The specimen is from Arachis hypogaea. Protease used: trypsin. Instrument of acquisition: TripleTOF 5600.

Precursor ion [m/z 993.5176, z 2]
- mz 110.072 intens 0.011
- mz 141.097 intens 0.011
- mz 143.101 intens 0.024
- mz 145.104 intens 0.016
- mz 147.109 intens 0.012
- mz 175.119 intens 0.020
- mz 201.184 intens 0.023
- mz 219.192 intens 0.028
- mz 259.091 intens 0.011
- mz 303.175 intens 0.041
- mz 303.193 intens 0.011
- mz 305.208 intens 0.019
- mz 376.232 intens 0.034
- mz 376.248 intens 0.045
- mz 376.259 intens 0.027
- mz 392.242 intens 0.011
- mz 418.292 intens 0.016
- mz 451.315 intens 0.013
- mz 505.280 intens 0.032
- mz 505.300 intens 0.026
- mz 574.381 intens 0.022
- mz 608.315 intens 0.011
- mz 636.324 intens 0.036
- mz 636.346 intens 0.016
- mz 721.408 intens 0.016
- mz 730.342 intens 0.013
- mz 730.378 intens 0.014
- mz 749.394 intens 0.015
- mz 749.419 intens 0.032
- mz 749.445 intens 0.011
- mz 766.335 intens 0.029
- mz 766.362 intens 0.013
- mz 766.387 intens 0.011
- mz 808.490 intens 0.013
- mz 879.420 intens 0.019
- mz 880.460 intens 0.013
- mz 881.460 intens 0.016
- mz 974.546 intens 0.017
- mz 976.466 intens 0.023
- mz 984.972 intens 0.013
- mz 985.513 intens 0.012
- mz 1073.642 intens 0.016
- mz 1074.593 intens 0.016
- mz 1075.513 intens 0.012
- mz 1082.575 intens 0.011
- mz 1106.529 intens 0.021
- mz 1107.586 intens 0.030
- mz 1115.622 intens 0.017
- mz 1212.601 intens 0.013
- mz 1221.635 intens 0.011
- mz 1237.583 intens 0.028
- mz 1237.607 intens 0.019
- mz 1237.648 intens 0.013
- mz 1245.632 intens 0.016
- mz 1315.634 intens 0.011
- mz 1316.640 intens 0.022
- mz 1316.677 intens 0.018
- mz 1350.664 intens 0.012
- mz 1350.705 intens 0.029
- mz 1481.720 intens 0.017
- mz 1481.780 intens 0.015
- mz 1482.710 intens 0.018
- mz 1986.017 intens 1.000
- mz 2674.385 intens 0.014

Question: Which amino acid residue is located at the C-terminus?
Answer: Arginine (R).

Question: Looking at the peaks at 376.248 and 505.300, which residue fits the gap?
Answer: The gap is 129.052, which matches glutamate (E), residue mass 129.043.

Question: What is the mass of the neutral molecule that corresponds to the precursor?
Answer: The expression (m/z − 1.00728) × 2 evaluates to 1985.021 Da.

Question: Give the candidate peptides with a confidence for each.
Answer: [iTRAQ8plex]-AEMLMLNIGSMSTGAR
Confidence: secure, 99%
Other candidates: none in contention

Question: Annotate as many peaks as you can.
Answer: 175.12 y1; 303.18 y3; 376.25 b1; 505.30 b2; 636.32 b3; 749.42 b4; 766.36 y8; 879.42 y9; 880.46 b5; 976.47 y10-17; 1107.59 b7; 1237.61 y12; 1350.71 y13; 1481.72 y14; 1986.02 precursor

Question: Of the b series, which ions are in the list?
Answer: b1, b2, b3, b4, b5 and b7.